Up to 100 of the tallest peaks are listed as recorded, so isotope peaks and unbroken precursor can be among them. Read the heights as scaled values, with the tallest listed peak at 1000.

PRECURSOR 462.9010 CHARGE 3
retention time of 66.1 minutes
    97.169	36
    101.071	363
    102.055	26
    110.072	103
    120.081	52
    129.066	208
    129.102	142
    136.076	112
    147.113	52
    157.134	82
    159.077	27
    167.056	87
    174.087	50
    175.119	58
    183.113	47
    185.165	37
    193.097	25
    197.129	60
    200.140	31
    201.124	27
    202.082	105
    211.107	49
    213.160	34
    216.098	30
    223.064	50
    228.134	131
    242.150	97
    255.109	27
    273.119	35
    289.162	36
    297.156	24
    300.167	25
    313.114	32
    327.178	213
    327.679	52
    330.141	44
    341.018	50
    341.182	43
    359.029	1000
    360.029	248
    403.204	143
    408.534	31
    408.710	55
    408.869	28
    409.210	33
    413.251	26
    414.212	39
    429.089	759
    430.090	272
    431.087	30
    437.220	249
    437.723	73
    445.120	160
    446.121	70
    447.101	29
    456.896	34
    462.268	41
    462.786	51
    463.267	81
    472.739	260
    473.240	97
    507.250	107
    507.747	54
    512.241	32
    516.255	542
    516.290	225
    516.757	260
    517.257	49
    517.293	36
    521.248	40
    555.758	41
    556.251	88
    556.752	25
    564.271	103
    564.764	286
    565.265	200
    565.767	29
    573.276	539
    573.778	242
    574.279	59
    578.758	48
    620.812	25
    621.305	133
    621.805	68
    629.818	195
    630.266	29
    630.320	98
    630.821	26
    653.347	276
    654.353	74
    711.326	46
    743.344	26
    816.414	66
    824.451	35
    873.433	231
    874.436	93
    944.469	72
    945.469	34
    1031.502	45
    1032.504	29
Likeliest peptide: GALNSAGYHLNNR
Confidence in the match: 0.99
Close rivals: none found
Modifications: none
Calculated monoisotopic mass: 1385.6800 Da
Order not fixed by the main ion series: G1-A2
Annotated peaks:
m/z 175.119: y1
m/z 289.162: y2
m/z 403.204: y3
m/z 516.290: y4
m/z 653.347: y5
m/z 327.178: y5 2+
m/z 816.414: y6
m/z 408.710: y6 2+
m/z 873.433: y7
m/z 437.220: y7 2+
m/z 944.469: y8
m/z 472.739: y8 2+
m/z 1031.502: y9
m/z 516.255: y9 2+
m/z 573.276: y10 2+
m/z 629.818: y11 2+
m/z 129.066: b2
m/z 242.150: b3
m/z 507.250: y9-H2O 2+
m/z 564.271: y10-H2O 2+
m/z 564.764: y10-NH3 2+
m/z 620.812: y11-H2O 2+
m/z 621.305: y11-NH3 2+
m/z 101.071: a2
m/z 456.896: p-H2O 3+
m/z 159.077: internal-SA
m/z 174.087: internal-NS-CO
m/z 200.140: internal-LN-CO
m/z 202.082: internal-NS
m/z 216.098: internal-SAG
m/z 228.134: internal-LN
m/z 255.109: internal-NSA-H2O
m/z 273.119: internal-NSA
m/z 330.141: internal-NSAG
m/z 414.212: internal-YHL
m/z 110.072: imm. H
m/z 136.076: imm. Y
m/z 327.679: y5 2+ 13C
m/z 409.210: y6 2+ 13C
m/z 437.723: y7 2+ 13C
m/z 473.240: y8 2+ 13C
m/z 507.747: y9-H2O 2+ 13C
m/z 516.757: y9 2+ 13C
m/z 517.257: y9 2+ 13C2
m/z 517.293: y4 13C
m/z 565.265: y10-NH3 2+ 13C
m/z 565.767: y10-NH3 2+ 13C2
m/z 573.778: y10 2+ 13C
m/z 574.279: y10 2+ 13C2
m/z 621.805: y11-NH3 2+ 13C
m/z 630.320: y11 2+ 13C
m/z 630.821: y11 2+ 13C2
m/z 654.353: y5 13C
m/z 874.436: y7 13C
m/z 945.469: y8 13C
m/z 1032.504: y9 13C

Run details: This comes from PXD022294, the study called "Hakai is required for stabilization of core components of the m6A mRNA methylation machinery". The sample originates from Drosophila melanogaster. The proteins were cleaved with trypsin. Data were collected with HCD fragmentation on Q Exactive Plus.